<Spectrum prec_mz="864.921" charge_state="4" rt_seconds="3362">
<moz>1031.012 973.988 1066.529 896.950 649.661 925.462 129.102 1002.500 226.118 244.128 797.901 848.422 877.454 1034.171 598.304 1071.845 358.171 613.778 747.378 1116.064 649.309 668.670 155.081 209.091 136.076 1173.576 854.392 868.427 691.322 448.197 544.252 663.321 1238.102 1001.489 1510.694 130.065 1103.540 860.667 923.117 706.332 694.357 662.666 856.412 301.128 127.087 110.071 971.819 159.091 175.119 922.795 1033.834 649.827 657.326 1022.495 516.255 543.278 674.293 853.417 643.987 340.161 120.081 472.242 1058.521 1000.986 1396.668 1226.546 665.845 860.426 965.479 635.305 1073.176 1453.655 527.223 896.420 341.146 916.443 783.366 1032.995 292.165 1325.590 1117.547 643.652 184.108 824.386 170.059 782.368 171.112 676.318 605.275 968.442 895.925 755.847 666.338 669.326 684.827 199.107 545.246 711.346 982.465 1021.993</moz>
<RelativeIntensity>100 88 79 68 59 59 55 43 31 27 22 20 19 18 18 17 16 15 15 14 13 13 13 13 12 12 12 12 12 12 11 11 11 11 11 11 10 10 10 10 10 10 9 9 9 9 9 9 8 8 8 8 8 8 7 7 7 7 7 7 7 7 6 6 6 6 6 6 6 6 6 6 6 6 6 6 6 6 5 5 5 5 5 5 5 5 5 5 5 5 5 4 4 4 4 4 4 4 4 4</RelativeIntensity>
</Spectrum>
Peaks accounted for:
- y1 +R, 175.119
- y7, 877.454
- y9 +PE, 1103.540
- y11^2 +AR, 665.845
- y12^2 +Y, 747.378
- y13^2 +T, 797.901
- y14^2 +T, 848.422
- y15^2 +P, 896.950
- y15^3, 598.304
- y16^2 +G, 925.462
- y17^2 +P, 973.988
- y17^3, 649.661
- y18^2 +G, 1002.500
- y18^3, 668.670
- y19^2 +G, 1031.012
- y20^2 +A, 1066.529
- y20^3, 711.346
- y21^2 +V, 1116.064
- y22^2 +D, 1173.576
- y23^2 +E, 1238.102
- y24^3 +K, 868.427
- y25^3 +Y, 922.795
- y26^3 +F, 971.819
- y27^3 +W, 1033.834
- y28^3 +N, 1071.845
- b2 +DK, 244.128
- b3 +N, 358.171
- b4 +W, 544.252
- b5 +F, 691.322
- b6 +Y, 854.392
- b7 +K, 982.465
- b9 +ED, 1226.546
- b9^2, 613.778
- b13, 1510.694
- b13^2, 755.847
- y9-H2O^2, 543.278
- y11-NH3^2, 657.326
- y17-NH3^2, 965.479
- y19-H2O^2, 1021.993
- y19-NH3^2, 1022.495
- b2-H2O, 226.118
- b3-H2O, 340.161
- b3-NH3, 341.146
- b4-NH3, 527.223
- b5-NH3, 674.293
- a4, 516.255
- a5, 663.321
- prec-H2O^4, 860.426
- prec-NH3^4, 860.667
- int. GP-CO, 127.087
- int. GP, 155.081
- int. VA, 171.112
- int. PT, 199.107
- int. YK, 292.165
- int. NW, 301.128
- int. NWF, 448.197
- int. KEDV, 472.242
- F immonium, 120.081
- Y immonium, 136.076
- W immonium, 159.091
- y27^3+i, 1034.171
Top candidate: DKNWFYKEDVAGGPGPTTYARPEPSIYQNR
Confidence: 0.99
Mods: none; Share of listed intensity explained: 77%; Bond coverage: 21 of 29; Protein match: Protein CIMAP1C (CIMAP1C, Q8IXM7); Protein positions: 186-215; Protein's organism: Homo sapiens; Order not shown by the fragments: D1-K2, A20-R21, P22-E23, P24-N29

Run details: The sample was obtained from Homo sapiens. Sample conditions: material: ejaculated spermatozoa. The digest was prepared with trypsin. Fragmentation technique: HCD.